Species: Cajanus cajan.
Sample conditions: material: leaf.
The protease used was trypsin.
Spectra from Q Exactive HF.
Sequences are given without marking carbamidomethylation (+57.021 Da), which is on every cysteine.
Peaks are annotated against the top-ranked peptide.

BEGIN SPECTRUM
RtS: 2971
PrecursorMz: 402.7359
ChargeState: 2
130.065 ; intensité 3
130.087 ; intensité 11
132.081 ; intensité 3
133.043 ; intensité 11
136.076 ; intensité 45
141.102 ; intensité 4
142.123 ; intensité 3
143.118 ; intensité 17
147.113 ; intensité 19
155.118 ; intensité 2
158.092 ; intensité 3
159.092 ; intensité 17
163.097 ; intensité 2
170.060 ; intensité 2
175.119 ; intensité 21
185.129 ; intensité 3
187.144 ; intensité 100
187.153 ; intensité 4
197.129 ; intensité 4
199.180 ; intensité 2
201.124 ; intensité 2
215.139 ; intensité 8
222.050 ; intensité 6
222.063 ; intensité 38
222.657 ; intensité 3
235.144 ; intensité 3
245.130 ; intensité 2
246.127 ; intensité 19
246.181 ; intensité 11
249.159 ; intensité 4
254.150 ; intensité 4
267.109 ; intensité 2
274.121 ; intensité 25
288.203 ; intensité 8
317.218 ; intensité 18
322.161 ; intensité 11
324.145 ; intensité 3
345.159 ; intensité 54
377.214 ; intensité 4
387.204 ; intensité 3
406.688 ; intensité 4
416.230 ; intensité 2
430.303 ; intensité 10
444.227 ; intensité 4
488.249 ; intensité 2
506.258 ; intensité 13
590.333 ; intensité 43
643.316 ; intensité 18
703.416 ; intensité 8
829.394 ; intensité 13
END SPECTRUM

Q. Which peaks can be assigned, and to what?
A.
y1 +K	147.113
y2 +V	246.181
y3 +A	317.218
y4 +L	430.303
y5 +C	590.333
y6 +L	703.416
b2 +TL	215.139
b4 +CL	488.249
y1-17	130.087
b2-18	197.129
a2	187.144
internal CLA	345.159
internal LCL	387.204
internal CLAV	444.227
C(cam) immonium	133.043

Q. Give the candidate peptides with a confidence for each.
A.
- TLCLAVK | 99%